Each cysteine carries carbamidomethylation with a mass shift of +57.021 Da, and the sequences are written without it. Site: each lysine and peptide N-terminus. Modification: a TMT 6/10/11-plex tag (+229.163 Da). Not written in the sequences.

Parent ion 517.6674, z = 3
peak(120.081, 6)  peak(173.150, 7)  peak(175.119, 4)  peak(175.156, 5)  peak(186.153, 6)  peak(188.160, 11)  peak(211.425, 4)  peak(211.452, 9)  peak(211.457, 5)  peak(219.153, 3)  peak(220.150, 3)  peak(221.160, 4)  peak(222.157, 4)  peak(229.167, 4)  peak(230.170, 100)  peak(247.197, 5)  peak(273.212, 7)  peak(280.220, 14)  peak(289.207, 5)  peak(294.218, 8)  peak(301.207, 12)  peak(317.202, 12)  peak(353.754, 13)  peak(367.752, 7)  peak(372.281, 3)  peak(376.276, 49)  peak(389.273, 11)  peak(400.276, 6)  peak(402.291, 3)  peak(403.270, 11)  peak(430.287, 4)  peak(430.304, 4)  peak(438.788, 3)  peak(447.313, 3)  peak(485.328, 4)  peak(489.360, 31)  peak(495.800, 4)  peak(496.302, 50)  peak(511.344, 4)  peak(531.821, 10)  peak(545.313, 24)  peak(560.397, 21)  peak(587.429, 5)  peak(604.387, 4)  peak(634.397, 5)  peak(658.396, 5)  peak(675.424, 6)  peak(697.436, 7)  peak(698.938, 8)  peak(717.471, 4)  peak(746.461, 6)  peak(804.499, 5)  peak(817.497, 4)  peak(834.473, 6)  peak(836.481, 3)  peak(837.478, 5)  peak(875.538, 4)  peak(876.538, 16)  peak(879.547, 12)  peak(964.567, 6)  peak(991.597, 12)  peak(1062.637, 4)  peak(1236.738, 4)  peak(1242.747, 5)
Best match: KFAADAIK
Probability correct: 99%
Mods: only the fixed ones | Molecular formula: C64[13C]12H126N13[15N]3O17 | Calculated mass: 1549.9800 Da | Precursor mass error: +0.2 ppm | Explained intensity: 54% | Cleavages seen: 7 of 7 | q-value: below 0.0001 | Precursor neutral mass: 1549.980 Da | Residues whose order the peaks leave open: none
Fragment annotation:
mz,ion
376.276,y1
489.360,y2
560.397,y3
675.424,y4
746.461,y5
817.497,y6
964.567,y7
587.429,b1
294.218,b1^2
367.752,b2^2
403.270,b3^2
438.788,b4^2
991.597,b5
496.302,b5^2
1062.637,b6
531.821,b6^2
658.396,y4-17
717.471,b2-17
120.081,Imm-F
230.170,cleaved tag

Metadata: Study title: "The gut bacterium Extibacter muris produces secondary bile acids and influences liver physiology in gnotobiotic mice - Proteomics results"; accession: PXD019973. The material is from Mus musculus. Sample details: material: liver. The proteins were cleaved with trypsin. The experiment used Q Exactive HF as its mass spectrometer.